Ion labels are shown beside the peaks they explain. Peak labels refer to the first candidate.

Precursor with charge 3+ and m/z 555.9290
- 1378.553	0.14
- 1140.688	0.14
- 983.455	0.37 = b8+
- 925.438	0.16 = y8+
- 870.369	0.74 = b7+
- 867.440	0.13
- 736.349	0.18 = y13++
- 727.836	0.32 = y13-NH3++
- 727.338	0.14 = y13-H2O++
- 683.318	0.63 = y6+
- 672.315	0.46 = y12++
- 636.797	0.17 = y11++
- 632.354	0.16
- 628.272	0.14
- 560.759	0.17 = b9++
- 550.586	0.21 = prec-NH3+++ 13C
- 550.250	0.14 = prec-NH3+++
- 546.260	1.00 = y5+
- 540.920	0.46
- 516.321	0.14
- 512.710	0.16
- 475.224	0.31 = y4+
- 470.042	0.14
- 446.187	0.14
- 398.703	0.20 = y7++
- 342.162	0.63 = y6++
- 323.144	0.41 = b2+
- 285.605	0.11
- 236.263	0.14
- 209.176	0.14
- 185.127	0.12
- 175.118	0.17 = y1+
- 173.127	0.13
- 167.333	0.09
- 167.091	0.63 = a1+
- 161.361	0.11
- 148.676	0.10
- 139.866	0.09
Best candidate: H[Carbamidomethyl]QAFEAELHANADR
Probability: 70%
Competing matches: [Carbamidomethyl]-HQAFEAELHANADR (prob. 20%)
Positional isomers that this scan does not fully resolve.
Organism: Homo sapiens | Observed mass: 1664.765 Da

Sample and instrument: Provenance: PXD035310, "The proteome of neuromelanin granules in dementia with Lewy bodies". This sample is of Homo sapiens origin. Enzyme: trypsin. For these measurements the instrument was Orbitrap Fusion Lumos and fragmentation was done by HCD.